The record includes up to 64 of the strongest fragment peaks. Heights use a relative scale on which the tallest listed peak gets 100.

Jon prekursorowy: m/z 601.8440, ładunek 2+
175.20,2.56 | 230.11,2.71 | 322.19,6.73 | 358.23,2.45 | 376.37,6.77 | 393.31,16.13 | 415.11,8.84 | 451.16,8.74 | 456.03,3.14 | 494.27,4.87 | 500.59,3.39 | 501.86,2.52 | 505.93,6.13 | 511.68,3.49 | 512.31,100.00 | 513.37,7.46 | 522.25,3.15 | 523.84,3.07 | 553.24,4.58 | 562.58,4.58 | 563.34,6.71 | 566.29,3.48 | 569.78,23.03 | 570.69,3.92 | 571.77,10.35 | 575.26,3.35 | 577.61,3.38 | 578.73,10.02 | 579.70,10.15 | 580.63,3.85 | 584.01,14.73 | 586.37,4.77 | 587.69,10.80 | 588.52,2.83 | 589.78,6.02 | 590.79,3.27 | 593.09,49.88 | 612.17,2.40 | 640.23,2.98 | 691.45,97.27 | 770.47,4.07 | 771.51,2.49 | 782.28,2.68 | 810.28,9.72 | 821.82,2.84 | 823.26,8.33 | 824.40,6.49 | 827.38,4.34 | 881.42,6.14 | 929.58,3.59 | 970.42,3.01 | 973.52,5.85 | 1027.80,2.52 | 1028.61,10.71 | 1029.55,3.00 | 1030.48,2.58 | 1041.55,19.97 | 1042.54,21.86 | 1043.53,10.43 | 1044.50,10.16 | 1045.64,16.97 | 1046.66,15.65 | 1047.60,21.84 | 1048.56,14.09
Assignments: 175.20 = y1, 512.31 = y4, 827.38 = y7, 376.37 = b1, 691.45 = b4, 415.11 = b5++, 929.58 = b6, 1028.61 = b7, 358.23 = y3-NH3, 494.27 = y4-H2O, 810.28 = b5-H2O or y7-NH3, 593.09 = parent-H2O++, 513.37 = y4 iso1, 1029.55 = b7 iso1
Proposed sequence: [+304.2071]-ASLDHTVR [0.85]
Modifications: a TMTpro tag on the N-terminus; Calculated monoisotopic mass: 1201.6740 Da; Cleavages seen: 5 of 7; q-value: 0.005; Taxon: Mus musculus; Neutral mass: 1201.673 Da; Residues whose order the peaks leave open: S2-D4

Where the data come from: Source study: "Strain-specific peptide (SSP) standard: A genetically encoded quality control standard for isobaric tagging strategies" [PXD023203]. Biological source: Mus musculus. A TMTpro 16-plex reference sample built from liver proteomes of eight genetically divergent mouse strains serves as a standard to measure reporter-ion interference, using peptides carrying strain-specific missense variants. The same mixed standard was injected in triplicate with three acquisition methods (high-resolution MS2, SPS-MS3, real-time-search MS3), each with and without FAIMS ion mobility. Recorded for this sample: material: liver; mixed channels: liver from 8 mouse strains (129S1/SvImJ, A/J, C57BL/6J, CAST/EiJ, NOD/ShiLtJ, NZO/HlLtJ, PWK/PhJ, WSB/EiJ). Peptides were produced with trypsin as the protease. Mass spectrometer: Orbitrap Eclipse. Fragmentation method: CID. Fragment tolerance: 0.5 m/z.